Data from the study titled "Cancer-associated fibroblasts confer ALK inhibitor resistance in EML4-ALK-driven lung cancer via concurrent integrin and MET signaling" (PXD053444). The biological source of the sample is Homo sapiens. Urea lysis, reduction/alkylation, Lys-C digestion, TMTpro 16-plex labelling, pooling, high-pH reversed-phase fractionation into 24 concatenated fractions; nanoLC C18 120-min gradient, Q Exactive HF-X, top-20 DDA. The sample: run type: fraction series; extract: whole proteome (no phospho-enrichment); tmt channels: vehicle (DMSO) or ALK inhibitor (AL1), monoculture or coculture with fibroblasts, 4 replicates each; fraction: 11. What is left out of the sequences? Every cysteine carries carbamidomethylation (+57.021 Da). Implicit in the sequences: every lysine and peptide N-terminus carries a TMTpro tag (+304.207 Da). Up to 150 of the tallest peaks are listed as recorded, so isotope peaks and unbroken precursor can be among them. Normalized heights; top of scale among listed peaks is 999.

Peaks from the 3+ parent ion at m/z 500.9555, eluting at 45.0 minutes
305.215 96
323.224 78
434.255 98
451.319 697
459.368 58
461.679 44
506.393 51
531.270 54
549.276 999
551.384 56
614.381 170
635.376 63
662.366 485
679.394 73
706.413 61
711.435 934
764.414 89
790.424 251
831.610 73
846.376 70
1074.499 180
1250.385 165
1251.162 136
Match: EDLQPYK
Confidence: very high, 99%
Mods: only the fixed ones | Monoisotopic mass: 1499.8481 Da | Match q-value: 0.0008 | Source protein: DnaJ homolog subfamily C member 13 (DNAJC13, O75165) | Location: 1385-1391 | Neutral mass: 1499.845 Da | Stretches of unproven order: D2-L3
Annotated peaks: {"711.44": "y3", "451.32": "y1", "662.37": "b3", "790.42": "b4", "614.38": "y2", "434.26": "b1", "305.22": "intact tag", "531.27": "b2-18"}